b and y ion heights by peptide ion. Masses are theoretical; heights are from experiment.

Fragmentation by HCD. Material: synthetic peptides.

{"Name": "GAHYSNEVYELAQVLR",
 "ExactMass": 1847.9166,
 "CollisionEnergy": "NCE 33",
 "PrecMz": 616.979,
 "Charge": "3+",
 "mz_values": [175.119,258.169,266.125,288.203,293.687,350.229,380.156,387.271,429.188,429.691,496.282,511.222,515.330,516.220,575.744,586.367,630.263,699.451,759.306,828.494,858.374,991.557,1021.437,1090.625,1150.480,1263.564],
 "intensity_values": [20,1,13,17,2,1,9,21,11,7,2,6,46,6,6,100,9,75,84,57,62,71,13,1,24,2],
 "ann": ["y1","y4^2","b3","y2","y5^2","y6^2","b7^2","y3","b4","b8^2","y8^2","b9^2","y4","b5","b10^2","y5","b6","y6","b7","y7","b8","y8","b9","y9","b10","b11"]}

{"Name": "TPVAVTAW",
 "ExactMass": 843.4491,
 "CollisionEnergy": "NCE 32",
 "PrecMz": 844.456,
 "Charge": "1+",
 "mz_values": [199.108,205.097,276.134,298.176,369.213,468.282,569.329],
 "intensity_values": [13,40,7,41,100,51,12],
 "ann": ["b2","y1","y2","b3","b4","b5","b6"]}

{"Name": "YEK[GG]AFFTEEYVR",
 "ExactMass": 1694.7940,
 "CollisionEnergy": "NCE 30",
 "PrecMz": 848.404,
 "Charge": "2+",
 "mz_values": [175.119,274.187,293.113,437.251,535.251,566.293,606.288,695.336,702.351,753.357,766.873,796.384,900.425,943.452,1001.473,1090.520,1161.557,1403.695],
 "intensity_values": [12,4,9,11,42,12,16,14,28,10,2,43,4,70,2,99,100,14],
 "ann": ["y1","y2","b2","y3","b3","y4","b4","y5","y10^2","b5","y11^2","y6","b6","y7","b7","y8","y9","y10"]}